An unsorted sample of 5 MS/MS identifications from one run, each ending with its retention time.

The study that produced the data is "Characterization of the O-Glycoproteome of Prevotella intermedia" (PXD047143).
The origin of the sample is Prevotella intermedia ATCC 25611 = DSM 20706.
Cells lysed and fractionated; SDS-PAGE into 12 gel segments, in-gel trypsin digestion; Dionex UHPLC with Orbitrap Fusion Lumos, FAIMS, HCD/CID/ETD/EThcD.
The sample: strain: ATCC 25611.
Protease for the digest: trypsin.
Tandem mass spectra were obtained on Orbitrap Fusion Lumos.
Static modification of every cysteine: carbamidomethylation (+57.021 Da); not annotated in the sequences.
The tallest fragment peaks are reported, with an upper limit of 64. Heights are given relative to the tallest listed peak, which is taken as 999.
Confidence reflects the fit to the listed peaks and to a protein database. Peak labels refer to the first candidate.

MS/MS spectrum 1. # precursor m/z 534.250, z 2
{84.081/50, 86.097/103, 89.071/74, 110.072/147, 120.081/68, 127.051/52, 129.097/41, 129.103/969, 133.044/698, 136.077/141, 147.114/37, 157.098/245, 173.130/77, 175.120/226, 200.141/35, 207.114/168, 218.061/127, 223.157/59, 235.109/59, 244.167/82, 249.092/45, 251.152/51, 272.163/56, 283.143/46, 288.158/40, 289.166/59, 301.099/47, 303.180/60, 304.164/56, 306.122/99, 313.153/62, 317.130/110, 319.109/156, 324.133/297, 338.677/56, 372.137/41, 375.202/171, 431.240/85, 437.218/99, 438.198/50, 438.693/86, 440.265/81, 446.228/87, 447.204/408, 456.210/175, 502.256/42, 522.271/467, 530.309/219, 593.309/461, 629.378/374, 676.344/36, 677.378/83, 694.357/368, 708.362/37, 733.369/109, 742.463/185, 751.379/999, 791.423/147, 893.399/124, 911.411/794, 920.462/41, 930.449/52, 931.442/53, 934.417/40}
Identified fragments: imm(F) at 120.081, a2 at 129.103, imm(C(cam)) at 133.044, b2 at 157.098, y1 at 175.120, internal CG at 218.061, internal CGT-H2O at 301.099, y2 at 304.164, b3 at 317.130, internal CGT at 319.109, y6-H2O^2 at 338.677, y3 at 375.202, y8-H2O^2 at 447.204, y8^2 at 456.210, y4 at 522.271, y5 at 593.309, y6-H2O at 676.344, y6 at 694.357, y7-H2O at 733.369, y7 at 751.379, y8 at 911.411
Peptide call: GVCGTAFAER, very strong, 99%
Probably co-isolated: M(ox)ENFNIQR [z=2] - y2 at 303.180, y4 at 530.309, y5 at 677.378, y6 at 791.423, y7 at 920.462
RT (min): 26.8

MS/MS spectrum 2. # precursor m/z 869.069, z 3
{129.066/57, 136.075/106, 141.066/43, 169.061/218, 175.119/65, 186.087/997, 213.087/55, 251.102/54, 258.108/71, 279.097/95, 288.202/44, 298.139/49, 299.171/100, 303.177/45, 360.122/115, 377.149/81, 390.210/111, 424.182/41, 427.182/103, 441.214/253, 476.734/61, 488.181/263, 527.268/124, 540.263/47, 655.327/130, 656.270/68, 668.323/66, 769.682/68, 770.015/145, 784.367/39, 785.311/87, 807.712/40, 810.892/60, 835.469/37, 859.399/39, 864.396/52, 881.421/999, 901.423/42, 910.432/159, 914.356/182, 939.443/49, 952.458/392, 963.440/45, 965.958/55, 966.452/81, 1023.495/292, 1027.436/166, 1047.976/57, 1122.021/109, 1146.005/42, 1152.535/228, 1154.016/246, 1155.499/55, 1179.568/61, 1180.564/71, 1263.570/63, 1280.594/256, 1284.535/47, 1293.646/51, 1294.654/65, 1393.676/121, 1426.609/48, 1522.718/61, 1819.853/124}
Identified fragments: b2-NH3 at 169.061, y1 at 175.119, b2 at 186.087, internal PD at 213.087, internal QE at 258.108, internal PAE at 298.139, b3 at 299.171, y2 at 303.177, internal PDM(ox) at 360.122, y3 at 390.210, internal PAEE at 427.182, y7^2 at 441.214, y8^2 at 476.734, internal PDM(ox)Q at 488.181, y4 at 527.268, internal PAEEI at 540.263, y5 at 655.327, internal PDM(ox)QPA at 656.270, internal PAEEIQ at 668.323, y20^3 at 769.682, y20^3 13C at 770.015, y6 at 784.367, y7-NH3 at 864.396, y7 at 881.421, y16-H2O^2 at 901.423, y16^2 at 910.432, y8 at 952.458, y9 at 1023.495, y18^2 at 1047.976, y20-CH4SO^2 at 1122.021, y10 at 1152.535, y20^2 at 1154.016, y11-NH3 at 1263.570, y11 at 1280.594, y12 at 1393.676, y13 at 1522.718, y16 at 1819.853
Peptide call: GQIPDM(ox)QPAEEIQEAAPEQHSQR, very strong, 99%
RT (min): 31.7

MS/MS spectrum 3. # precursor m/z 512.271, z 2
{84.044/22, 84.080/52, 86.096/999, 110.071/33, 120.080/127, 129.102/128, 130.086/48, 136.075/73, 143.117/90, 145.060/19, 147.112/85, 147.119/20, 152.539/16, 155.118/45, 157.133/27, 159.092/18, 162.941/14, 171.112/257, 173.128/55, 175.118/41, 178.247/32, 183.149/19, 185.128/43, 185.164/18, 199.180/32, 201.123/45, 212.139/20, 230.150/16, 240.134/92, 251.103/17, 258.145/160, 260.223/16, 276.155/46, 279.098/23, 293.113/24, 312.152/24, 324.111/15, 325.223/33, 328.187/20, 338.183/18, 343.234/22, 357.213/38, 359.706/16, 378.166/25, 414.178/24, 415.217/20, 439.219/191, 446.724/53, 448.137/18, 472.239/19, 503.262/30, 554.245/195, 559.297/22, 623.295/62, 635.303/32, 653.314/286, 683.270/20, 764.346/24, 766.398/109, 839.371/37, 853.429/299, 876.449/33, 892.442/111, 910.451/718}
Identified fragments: imm(E-H2O) at 84.044, imm(K-NH3) at 84.080, imm(L/I) at 86.096, y1-H2O at 129.102, y1-NH3 at 130.086, imm(Y) at 136.075, a2 at 143.117, internal GS at 145.060, y1 at 147.112, b2 at 171.112, internal SL-CO at 173.128, internal SL at 201.123, a3 at 230.150, b3-H2O at 240.134, internal DY-CO at 251.103, b3 at 258.145, y2 at 276.155, internal DY at 279.098, internal YE at 293.113, internal LVD at 328.187, internal GSLV at 357.213, internal VDY at 378.166, internal SLVD at 415.217, y3 at 439.219, y8-H2O^2 at 446.724, parent-H2O^2 at 503.262, y4 at 554.245, y5-H2O at 635.303, y5 at 653.314, y6 at 766.398, y7 at 853.429, y8-H2O at 892.442, y8 at 910.451
Peptide call: IGSLVDYEK, very strong, 99%
RT (min): 32.7

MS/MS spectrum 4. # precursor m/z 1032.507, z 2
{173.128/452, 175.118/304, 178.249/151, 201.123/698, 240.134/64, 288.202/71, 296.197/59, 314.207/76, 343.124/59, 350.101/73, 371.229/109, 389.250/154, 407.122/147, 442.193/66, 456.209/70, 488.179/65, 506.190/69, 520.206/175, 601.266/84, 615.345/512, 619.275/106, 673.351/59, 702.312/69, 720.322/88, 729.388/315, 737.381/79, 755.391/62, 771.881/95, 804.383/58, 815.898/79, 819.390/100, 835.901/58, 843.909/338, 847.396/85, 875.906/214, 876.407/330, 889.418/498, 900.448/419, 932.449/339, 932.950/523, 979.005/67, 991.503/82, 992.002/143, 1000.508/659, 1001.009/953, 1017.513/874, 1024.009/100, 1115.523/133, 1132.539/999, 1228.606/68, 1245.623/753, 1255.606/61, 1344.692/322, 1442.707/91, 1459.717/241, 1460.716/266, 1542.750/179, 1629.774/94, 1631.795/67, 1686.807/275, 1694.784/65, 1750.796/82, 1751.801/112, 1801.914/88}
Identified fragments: a2 at 173.128, y1 at 175.118, b2 at 201.123, y2 at 288.202, b3-H2O at 296.197, b3 at 314.207, internal SM(ox)D at 350.101, b4 at 371.229, y3 at 389.250, internal GSM(ox)D at 407.122, internal NPET at 442.193, y5 at 615.345, b7-H2O at 702.312, b7 at 720.322, y6 at 729.388, b8-CH4SO at 755.391, b8 at 819.390, y15-CH4SO^2 at 843.909, y14^2 at 847.396, y15^2 at 875.906, y15^2 13C at 876.407, y7 at 889.418, y16-CH4SO^2 at 900.448, y16^2 at 932.449, y16^2 13C at 932.950, parent-CH4SO^2 at 1000.508, parent-CH4SO^2 13C at 1001.009, y8 at 1017.513, y9 at 1132.539, y10-NH3 at 1228.606, y10 at 1245.623, y11 at 1344.692, y12 at 1459.717, y12 13C at 1460.716, y13-CH4SO at 1542.750, y15-CH4SO at 1686.807, y15 at 1750.796, y15 13C at 1751.801
Peptide call: TVIGSM(ox)DVIDKCNPETLR, very strong, 99%
RT (min): 34.1

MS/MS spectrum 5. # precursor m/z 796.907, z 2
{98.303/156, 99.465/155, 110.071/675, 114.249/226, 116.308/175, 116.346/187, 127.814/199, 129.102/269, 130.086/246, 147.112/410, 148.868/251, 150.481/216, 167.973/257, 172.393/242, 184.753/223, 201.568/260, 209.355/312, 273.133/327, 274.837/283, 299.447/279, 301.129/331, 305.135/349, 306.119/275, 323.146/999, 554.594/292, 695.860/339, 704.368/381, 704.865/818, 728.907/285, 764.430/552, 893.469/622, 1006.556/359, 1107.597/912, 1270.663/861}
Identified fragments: imm(H) at 110.071, y1-H2O at 129.102, y1-NH3 at 130.086, y1 at 147.112, internal HY-CO at 273.133, internal HY at 301.129, b3-H2O at 305.135, b3-NH3 at 306.119, b3 at 323.146, y12-NH3^2 at 695.860, y12^2 at 704.368, y7 at 764.430, y8 at 893.469, y9 at 1006.556, y10 at 1107.597, y11 at 1270.663
Peptide call: ANHYTLEGYLGNLK, very strong, 99%
RT (min): 38.5